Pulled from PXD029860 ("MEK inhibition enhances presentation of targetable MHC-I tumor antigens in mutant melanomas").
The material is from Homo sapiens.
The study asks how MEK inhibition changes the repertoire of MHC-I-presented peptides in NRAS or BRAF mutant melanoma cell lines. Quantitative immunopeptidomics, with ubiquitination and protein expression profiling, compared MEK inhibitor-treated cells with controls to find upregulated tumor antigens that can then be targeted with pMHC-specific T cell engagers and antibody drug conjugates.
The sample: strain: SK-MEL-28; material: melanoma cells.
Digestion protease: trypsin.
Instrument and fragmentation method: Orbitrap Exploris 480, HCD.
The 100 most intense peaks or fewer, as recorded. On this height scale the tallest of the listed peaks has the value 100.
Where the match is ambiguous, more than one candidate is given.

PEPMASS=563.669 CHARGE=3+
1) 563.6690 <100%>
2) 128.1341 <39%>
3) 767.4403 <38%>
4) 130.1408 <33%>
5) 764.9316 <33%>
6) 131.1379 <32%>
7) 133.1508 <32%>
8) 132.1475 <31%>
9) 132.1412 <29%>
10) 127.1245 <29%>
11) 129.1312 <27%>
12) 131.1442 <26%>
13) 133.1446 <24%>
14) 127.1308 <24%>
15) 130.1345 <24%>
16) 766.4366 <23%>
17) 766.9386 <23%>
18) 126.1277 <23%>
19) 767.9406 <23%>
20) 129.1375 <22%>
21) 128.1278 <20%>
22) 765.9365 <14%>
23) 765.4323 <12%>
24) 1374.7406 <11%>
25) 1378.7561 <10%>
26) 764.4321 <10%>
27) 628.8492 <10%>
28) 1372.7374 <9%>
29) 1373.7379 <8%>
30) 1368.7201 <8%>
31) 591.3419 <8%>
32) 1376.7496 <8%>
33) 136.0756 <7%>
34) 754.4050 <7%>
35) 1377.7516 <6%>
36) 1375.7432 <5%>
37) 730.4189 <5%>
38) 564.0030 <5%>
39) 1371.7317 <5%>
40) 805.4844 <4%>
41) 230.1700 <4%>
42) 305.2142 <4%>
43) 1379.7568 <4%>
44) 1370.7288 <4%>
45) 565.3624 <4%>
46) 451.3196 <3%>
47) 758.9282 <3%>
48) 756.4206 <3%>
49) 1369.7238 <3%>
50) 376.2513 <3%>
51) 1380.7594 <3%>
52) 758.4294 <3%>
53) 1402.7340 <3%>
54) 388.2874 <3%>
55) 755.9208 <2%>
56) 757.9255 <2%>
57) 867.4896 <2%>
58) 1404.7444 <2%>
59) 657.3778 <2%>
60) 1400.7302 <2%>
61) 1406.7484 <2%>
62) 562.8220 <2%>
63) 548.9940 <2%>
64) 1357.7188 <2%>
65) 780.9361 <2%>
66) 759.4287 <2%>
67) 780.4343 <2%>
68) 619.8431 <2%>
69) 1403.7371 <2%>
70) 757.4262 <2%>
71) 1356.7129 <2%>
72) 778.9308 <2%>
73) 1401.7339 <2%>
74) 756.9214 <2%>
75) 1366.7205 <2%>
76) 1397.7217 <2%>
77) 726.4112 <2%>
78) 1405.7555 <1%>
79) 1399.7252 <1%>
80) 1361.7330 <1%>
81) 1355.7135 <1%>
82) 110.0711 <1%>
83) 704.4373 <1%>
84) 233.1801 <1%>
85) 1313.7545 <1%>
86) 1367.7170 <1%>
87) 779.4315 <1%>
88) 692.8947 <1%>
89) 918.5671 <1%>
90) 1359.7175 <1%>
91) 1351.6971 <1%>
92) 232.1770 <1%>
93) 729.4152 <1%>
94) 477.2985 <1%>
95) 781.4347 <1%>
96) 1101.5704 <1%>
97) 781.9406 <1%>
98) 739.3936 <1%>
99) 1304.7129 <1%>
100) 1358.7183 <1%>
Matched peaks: 451.3196: y1 +K[TMTpro], 565.3624: y2 +N, 1313.7545: y8, 657.3778: y8(2+), 376.2513: b1 +[TMTpro]-A, 477.2985: b2 +T, 591.3419: b3 +N, 754.4050: b4 +Y, 867.4896: b5 +I, 619.8431: b8(2+) +TRN, 704.4373: y3-NH3, 805.4844: y4-NH3, 918.5671: y5-NH3, 726.4112: a4, 563.6690: precursor(3+), 136.0756: Imm-Y, 305.2142: whole tag, 126.1277: reporter ion, 127.1245: reporter ion, 127.1308: reporter ion, 128.1278: reporter ion, 128.1341: reporter ion, 129.1312: reporter ion, 129.1375: reporter ion, 130.1345: reporter ion, 130.1408: reporter ion, 131.1379: reporter ion, 131.1442: reporter ion, 132.1412: reporter ion, 132.1475: reporter ion, 133.1446: reporter ion, 133.1508: reporter ion, 564.0030: precursor(3+) iso1
Likeliest peptide: [TMTpro]-ATNYITRNK[TMTpro]
Est. probability: 99%
Competing matches: none close
PTMs: a TMTpro tag on the N-terminus and a TMTpro tag on K9; Elemental formula: C62[13C]14H127N17[15N]4O21; Calculated monoisotopic mass: 1687.9866 Da; Share of listed intensity explained: 62%; Bonds covered: 7 of 8; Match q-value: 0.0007; Protein match: Pescadillo homolog (PES1, O00541); Protein positions: 14-22; Termini: one end was not made by the enzyme